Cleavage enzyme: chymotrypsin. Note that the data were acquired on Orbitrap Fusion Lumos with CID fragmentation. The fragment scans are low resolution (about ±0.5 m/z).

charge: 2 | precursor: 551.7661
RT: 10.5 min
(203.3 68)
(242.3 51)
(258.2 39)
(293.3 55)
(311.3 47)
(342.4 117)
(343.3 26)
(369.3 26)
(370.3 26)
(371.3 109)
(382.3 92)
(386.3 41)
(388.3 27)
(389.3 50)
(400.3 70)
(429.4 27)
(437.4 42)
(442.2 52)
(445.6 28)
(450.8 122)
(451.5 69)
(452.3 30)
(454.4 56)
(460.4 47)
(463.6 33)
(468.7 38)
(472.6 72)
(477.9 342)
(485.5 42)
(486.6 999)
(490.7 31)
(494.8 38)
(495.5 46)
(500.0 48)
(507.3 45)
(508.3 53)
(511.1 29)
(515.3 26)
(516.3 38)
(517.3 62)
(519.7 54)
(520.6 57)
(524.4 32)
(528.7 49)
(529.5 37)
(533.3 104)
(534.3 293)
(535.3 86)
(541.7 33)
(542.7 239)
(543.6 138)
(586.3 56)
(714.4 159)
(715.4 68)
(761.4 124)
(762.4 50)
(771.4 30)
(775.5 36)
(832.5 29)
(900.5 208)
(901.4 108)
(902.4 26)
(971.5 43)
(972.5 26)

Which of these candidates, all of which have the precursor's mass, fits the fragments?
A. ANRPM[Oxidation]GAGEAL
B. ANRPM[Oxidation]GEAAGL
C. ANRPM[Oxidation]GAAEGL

Best fit: A

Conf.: near certain
Ion assignments: y2 203.3 | y4 389.3 | y6 517.3 | y8 761.4 | y10++ 516.3 | b3 342.4 | b5 586.3 | b7 714.4 | b8 771.4 | b9 900.5 | b10 971.5 | b10++ 486.6 | y4-H2O 371.3 | p-H2O++ 542.7 | b7 iso1 715.4 | y8 iso1 762.4 | b9 iso1 901.4 | b10 iso1 972.5